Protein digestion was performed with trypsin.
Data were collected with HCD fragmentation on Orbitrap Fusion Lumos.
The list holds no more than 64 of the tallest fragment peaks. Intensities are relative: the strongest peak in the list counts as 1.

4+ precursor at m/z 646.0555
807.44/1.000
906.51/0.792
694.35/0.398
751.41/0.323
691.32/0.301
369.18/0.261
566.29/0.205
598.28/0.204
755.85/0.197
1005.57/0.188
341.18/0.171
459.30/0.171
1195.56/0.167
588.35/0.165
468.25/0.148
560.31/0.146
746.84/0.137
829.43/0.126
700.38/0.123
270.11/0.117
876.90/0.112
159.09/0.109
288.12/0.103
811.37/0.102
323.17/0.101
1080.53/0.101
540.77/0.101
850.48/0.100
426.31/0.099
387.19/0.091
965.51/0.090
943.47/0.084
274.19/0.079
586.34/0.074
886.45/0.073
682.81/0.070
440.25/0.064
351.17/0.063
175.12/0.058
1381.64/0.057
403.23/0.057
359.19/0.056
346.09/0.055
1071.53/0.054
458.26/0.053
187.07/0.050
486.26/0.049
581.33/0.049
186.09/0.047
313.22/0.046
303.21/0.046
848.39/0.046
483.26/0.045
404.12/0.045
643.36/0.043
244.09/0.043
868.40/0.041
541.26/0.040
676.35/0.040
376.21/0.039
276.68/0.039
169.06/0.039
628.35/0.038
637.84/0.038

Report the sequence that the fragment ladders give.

With a charge of 4+, the precursor at m/z 646.0555 amounts to 2580.193 Da as a neutral molecule.

Here is the y series, read from the C-terminus and starting from water plus a proton (19.018):
y2 303.21: +284.19 = perhaps K + R (order unknown)
y? 459.30: +156.09 = perhaps R, or G + V (order unknown)
y? 588.35: +129.05 = E
y? 751.41: +163.06 = Y
y? 850.48: +99.07 = V
y? 965.51: +115.03 = D
y? 1080.53: +115.02 = D
y? 1195.56: +115.03 = D
y? 1381.64: +186.08 = W
MH+ exceeds the last y ion by 1199.56, corresponding to an unresolved gap

The b-ion series, read from the N-terminus, with a start of 1.007 (one proton):
b? 313.22: +312.21 = a gap consistent with R + R
b? 426.31: +113.09 = L/I
b? 586.34: +160.03 = C(+57.02)
b? 643.36: +57.02 = G
b? 700.38: +57.02 = G
b? 829.43: +129.05 = E
b? 886.45: +57.02 = G
b? 943.47: +57.02 = G
b? 1071.53: +128.06 = Q

Joining the ladders at b 1071.53 and y 1381.64: 129.04 = E

Together the steps give [312.21 Da]LC(cam)GGEGGQEWDDDVYE[156.09 Da][284.19 Da], with each open stretch written as its mass. Leu and Ile weigh the same, so both are written L.

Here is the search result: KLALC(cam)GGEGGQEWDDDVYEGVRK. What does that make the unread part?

- KLA: calculated 312.216, observed 312.21
- GV: calculated 156.090, observed 156.09
- RK: calculated 284.196, observed 284.19
Its calculated mass is 2580.191 Da, and the precursor gives 2580.193.

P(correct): 0.99
Marked peaks: 159.09 = Imm-W, 186.09 = internal GQ, 244.09 = internal GGE, 303.21 = y2, 313.22 = b3, 346.09 = internal DDD, 376.21 = y6^2+, 404.12 = internal C(cam)GGE, 426.31 = b4, 459.30 = y4, 483.26 = y8^2+, 540.77 = y9^2+, 586.34 = b5, 588.35 = y5, 598.28 = y10^2+, 643.36 = b6, 682.81 = y11-NH3^2+, 691.32 = y11^2+, 700.38 = b7, 746.84 = y12-H2O^2+, 751.41 = y6, 755.85 = y12^2+, 811.37 = y13-NH3^2+, 829.43 = b8, 848.39 = y14^2+, 850.48 = y7, 876.90 = y15^2+, 886.45 = b9, 943.47 = b10, 965.51 = y8, 1071.53 = b11, 1080.53 = y9, 1195.56 = y10, 1381.64 = y11
Probably mixed in: EGTVVLQYEVR [z=2] - 175.12 = y1, 187.07 = b2, 274.19 = y2, 288.12 = b3, 387.19 = b4, 403.23 = y3, 486.26 = b5, 566.29 = y4, 694.35 = y5, 807.44 = y6, 906.51 = y7, 1005.57 = y8